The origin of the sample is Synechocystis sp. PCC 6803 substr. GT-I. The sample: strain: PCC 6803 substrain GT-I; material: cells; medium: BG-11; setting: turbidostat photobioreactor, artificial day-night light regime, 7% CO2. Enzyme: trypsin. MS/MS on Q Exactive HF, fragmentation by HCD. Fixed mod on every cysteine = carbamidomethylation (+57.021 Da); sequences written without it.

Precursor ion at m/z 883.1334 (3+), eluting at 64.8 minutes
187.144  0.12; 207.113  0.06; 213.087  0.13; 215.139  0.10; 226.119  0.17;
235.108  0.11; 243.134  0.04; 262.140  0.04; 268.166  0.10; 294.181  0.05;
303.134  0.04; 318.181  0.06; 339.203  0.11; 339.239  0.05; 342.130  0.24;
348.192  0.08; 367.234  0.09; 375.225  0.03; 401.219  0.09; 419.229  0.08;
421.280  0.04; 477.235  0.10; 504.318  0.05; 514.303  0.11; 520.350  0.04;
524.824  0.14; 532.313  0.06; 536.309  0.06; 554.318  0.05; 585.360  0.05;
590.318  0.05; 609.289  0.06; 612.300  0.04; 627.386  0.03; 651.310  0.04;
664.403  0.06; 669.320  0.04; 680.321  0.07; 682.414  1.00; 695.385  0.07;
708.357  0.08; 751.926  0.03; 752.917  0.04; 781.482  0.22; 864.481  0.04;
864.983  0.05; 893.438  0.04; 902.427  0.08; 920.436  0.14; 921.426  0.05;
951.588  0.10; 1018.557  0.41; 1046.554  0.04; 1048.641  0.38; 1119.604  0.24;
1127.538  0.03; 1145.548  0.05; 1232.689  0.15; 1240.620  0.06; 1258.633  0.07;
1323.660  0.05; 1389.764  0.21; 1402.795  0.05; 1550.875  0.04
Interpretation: AYIELGDGTPQLPDEPGIVPPLLDK
Confidence: 99%
Modifications: none | Chemical formula: C121H191N27O39 | Calculated mass: 2646.3792 Da | Bonds covered: 14 of 24 | Source protein: Hydrogenase small subunit (hoxY, P74021) | Protein positions: 110-134 | Protein's organism: Synechocystis sp. | Measured neutral mass: 2646.378 Da | Residues the ladder does not order: A1-Y2, G6-T9, P10-Q11, P13-E15, G17-I18, P21-L22, D24-K25
Marked peaks: y2 (262.140), y3 (375.225), y5 (585.360), y6 (682.414), y7 (781.482), y9 (951.588), y10 (1048.641), y10++ (524.824), y13 (1389.764), y13++ (695.385), y14++ (751.926), y16++ (864.481), b2 (235.108), b3 (348.192), b4 (477.235), b5 (590.318), b9 (920.436), b11 (1145.548), b12 (1258.633), y6-H2O (664.403), b9-H2O (902.427), b11-H2O (1127.538), b12-H2O (1240.620), a2 (207.113), internal PD (213.087), internal PQ (226.119), internal IE (243.134), internal PGI (268.166), internal PQL (339.203), internal PDE (342.130), internal PGIV (367.234), internal PPLL (421.280), internal PPLLD (536.309), internal PDEPGI (609.289), internal PQLPDE (680.321), y16++ isotope (864.983)
Probable co-eluting peptide: TIFGLLTPSQGEIIFK [z=2] - b2 (215.139), y2 (294.181), b4 (419.229), y4 (520.350), b5 (532.313), y9 (1018.557), y10 (1119.604), y11 (1232.689), y13 (1402.795)